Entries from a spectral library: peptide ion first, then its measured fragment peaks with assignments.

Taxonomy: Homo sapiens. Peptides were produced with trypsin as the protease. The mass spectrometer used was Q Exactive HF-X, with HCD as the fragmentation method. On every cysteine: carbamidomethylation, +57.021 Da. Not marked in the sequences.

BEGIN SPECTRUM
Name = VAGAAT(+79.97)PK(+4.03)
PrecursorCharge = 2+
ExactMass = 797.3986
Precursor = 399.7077
mz,Int.,assignment
210.088,52,
211.010,37,
226.121,25,
228.136,70,b3+
230.180,138,y2-H2O+
246.629,23,
247.185,72,
248.191,594,y2+
251.145,24,
267.591,19,
267.640,18,
268.170,53,
272.174,31,
283.107,30,
283.141,182,
302.181,31,
302.846,36,
308.183,34,
308.515,30,
308.855,25,
319.180,25,
326.189,18,
330.223,22,
331.228,167,y3-H3PO4+
333.852,28,
334.186,29,
335.212,42,
335.504,41,
341.215,37,
341.709,124,
350.220,999,
354.176,135,
359.225,208,
380.192,34,
381.256,47,
384.254,27,
390.699,37,parent-H2O++
402.266,152,y4-H3PO4+
411.190,27,y3-H2O+
429.207,30,y3+
448.282,34,
468.282,22,
473.301,41,y5-H3PO4+
500.243,69,y4+
512.314,56,
519.300,33,
529.319,81,
530.325,626,y6-H3PO4+
537.313,78,
548.335,83,
570.343,33,
571.283,61,y5+
600.361,40,
601.363,389,y7-H3PO4+
619.370,66,
627.296,87,
628.301,677,y6+
628.413,35,
639.380,25,
698.330,32,
699.338,419,y7+
END SPECTRUM
Reliability: very strong, 99%

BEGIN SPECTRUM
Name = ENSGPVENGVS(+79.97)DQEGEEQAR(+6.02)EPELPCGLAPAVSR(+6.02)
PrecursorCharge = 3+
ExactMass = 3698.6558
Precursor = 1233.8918
mz,Int.,assignment
268.173,96,y2+
300.360,104,
313.188,102,
326.173,119,internal PVE
352.126,93,
370.136,216,b4-H2O+
441.198,138,
467.191,93,b5-H2O+
517.283,237,y10++
521.239,88,
535.331,399,y5+
538.261,172,
539.256,94,
566.256,213,b6-H2O+
567.248,171,b6-NH3+
606.367,213,y6+
686.875,90,y13++
695.296,87,b7-H2O+
696.292,102,b7-NH3+
773.313,98,
776.477,158,y8+
832.456,257,y15++
867.974,279,y16++
872.383,111,
932.005,244,y17++
996.526,290,y18++
1033.560,957,y10+
1061.051,92,y19++
1066.510,116,
1072.516,303,
1073.495,151,
1089.561,621,y20++
1091.536,166,
1092.506,120,
1105.513,103,
1120.537,92,
1146.633,205,y11+
1154.076,222,y21++
1185.161,120,
1185.590,94,
1201.890,102,
1209.583,129,y22-NH3++
1210.063,141,
1218.113,480,y22++
1275.629,165,y23++
1276.111,171,
1310.133,512,y24-H3PO4++
1311.658,121,
1359.116,154,y24++
1359.647,379,
1360.626,136,
1372.747,300,y13+
1388.177,999,y26-H3PO4++
1436.685,146,
1437.173,311,y26++
1445.689,920,
1494.672,131,
1501.209,348,
1510.212,697,
1550.191,115,y28-NH3++
1559.722,187,
1608.268,118,
1608.767,253,
1636.771,129,
END SPECTRUM
Reliability: very strong, 99%

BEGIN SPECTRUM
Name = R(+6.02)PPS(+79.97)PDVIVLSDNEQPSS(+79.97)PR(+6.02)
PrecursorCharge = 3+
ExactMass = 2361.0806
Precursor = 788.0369
mz,Int.,assignment
213.160,91,internal VI
244.093,98,internal NE
260.182,589,b2+
278.192,940,y2+
315.142,69,y5++
317.109,57,internal SDN
347.215,53,y3-H3PO4+
359.121,53,internal DNE
370.165,71,y6-H2O++
418.200,77,b7++
426.256,237,b4-H3PO4+
445.191,92,y3+
446.151,95,internal SDNE
474.737,214,b8++
501.289,82,
513.289,146,
524.275,247,b9++
531.300,569,y5-H3PO4+
559.235,71,
574.816,70,
580.816,61,b10++
623.800,61,
624.321,97,
628.272,54,
629.276,968,y5+
641.356,59,
642.345,98,
659.357,57,y6-H3PO4+
736.312,177,b6+
737.426,71,
739.316,102,y6-H2O+
740.307,222,y6-NH3+
770.392,58,
803.381,76,b14++
835.382,693,b7+
850.499,116,b8-H3PO4+
868.358,96,y7-H2O+
886.390,56,
902.444,110,y8-H3PO4+
920.474,92,a8+
930.455,68,b8-H2O+
948.466,999,b8+
949.458,317,
950.501,57,
969.939,59,
1000.425,185,y8+
1017.469,93,y9-H3PO4+
1019.533,68,
1047.536,826,b9+
1062.653,63,b10-H3PO4+
1086.494,78,
1087.482,89,
1098.420,59,y9-NH3+
1104.503,219,y10-H3PO4+
1115.449,158,y9+
1160.622,242,b10+
1185.451,123,y10-NH3+
1200.561,63,
1202.478,329,y10+
1217.587,125,y11-H3PO4+
1229.643,69,b11-H2O+
1298.554,56,
1315.566,125,y11+
1362.670,60,b12+
END SPECTRUM
Reliability: very strong, 99%

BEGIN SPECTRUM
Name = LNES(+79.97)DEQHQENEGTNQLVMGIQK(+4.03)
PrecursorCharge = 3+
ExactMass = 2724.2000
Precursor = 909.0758
mz,Int.,assignment
200.141,98,a2+
211.108,185,b2-NH3+
216.099,82,internal TN
226.083,111,internal NE-H2O
228.135,504,b2+
243.109,121,internal NQ
244.093,143,internal NE
244.160,76,
261.188,193,y2-H2O+
262.170,315,y2-NH3+
279.197,330,y2+
357.179,105,b3+
392.282,86,y3+
430.213,77,internal MGIQ
449.303,646,y4+
579.337,85,
580.345,999,y5+
645.258,81,
646.791,333,
653.249,71,
679.413,842,y6+
792.499,642,y7+
836.321,83,
837.319,86,b14-H2O++
838.403,72,
854.343,109,b15-H3PO4++
860.367,84,
900.854,87,
903.532,133,y8-NH3+
915.967,104,
918.373,161,b16-H3PO4++
920.559,253,y8+
935.396,103,b8-H3PO4+
950.356,84,
958.868,99,
966.398,73,
967.383,81,
967.863,86,
1034.607,335,y9+
1049.560,81,
1054.596,85,
1063.435,82,b9-H3PO4+
1079.405,90,
1127.527,87,
1135.665,132,
1136.033,100,y20-H3PO4++
1163.529,159,
1183.054,120,
1191.571,128,
1192.057,208,
1192.652,273,y11+
1193.712,205,
1200.562,160,y21-H3PO4++
1249.072,72,
1257.563,72,y22-H3PO4++
1258.087,95,
1263.555,88,
1290.519,132,
1306.537,78,b11-H3PO4+
1321.722,105,y12+
1388.559,92,
1404.503,74,b11+
1435.789,88,
1533.552,76,b12+
END SPECTRUM
Reliability: very strong, 99%